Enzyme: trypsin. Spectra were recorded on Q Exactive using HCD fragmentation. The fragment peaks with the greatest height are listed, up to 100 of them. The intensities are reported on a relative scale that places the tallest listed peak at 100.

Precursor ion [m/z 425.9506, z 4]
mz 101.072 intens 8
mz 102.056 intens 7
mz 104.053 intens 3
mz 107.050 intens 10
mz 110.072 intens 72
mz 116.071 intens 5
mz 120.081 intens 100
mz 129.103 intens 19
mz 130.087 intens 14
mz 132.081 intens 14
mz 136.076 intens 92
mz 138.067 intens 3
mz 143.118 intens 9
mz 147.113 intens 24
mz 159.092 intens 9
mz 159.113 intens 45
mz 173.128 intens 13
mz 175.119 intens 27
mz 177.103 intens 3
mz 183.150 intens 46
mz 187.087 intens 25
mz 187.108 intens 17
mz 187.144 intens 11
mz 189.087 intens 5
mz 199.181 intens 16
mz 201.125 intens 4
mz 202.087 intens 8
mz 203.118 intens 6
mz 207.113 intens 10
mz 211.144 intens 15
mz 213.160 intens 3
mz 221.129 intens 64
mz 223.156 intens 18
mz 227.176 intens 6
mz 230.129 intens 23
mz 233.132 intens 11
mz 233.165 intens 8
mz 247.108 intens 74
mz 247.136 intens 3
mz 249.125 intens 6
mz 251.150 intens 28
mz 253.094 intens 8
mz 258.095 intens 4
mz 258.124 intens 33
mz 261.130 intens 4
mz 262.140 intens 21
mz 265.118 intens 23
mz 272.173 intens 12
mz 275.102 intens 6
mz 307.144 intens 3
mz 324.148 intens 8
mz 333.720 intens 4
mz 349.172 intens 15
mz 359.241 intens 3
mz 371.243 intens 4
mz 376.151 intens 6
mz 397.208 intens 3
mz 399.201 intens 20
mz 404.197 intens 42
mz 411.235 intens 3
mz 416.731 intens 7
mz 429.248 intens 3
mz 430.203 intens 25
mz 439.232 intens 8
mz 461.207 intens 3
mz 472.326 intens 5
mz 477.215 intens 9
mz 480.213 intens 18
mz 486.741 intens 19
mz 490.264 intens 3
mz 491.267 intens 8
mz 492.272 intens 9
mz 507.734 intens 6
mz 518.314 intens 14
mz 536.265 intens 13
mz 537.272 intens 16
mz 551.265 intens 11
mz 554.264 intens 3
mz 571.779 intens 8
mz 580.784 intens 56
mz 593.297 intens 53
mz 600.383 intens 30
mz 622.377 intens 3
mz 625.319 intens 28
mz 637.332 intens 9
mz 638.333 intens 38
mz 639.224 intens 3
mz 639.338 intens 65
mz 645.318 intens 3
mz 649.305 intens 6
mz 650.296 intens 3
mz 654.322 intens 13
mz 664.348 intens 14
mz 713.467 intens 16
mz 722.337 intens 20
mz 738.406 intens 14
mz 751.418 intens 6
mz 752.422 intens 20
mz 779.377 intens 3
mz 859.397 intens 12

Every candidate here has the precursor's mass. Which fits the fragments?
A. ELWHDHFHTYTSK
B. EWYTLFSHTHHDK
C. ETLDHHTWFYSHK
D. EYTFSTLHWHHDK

Best fit: D
Matches (b and y ions) = 1 for A, 4 for B, 1 for C and 11 for D.

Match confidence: 99%
Matched peaks: a1 = 102.056 | imm. H = 110.072 | imm. F = 120.081 | y1-H2O = 129.103 | y1-NH3 = 130.087 | imm. Y = 136.076 | y1 = 147.113 | imm. W = 159.092 | y2 = 262.140 | a2 = 265.118 | b2-H2O = 275.102 | b3-H2O = 376.151 | y3 = 399.201 | y6 2+ = 430.203 | internal STLH = 439.232 | internal HWH = 461.207 | y7 2+ = 486.741 | y4 = 536.265 | y8 2+ = 537.272 | y9-H2O 2+ = 571.779 | y9 2+ = 580.784 | y10-H2O 2+ = 645.318 | y10 2+ = 654.322 | y5 = 722.337 | y6 = 859.397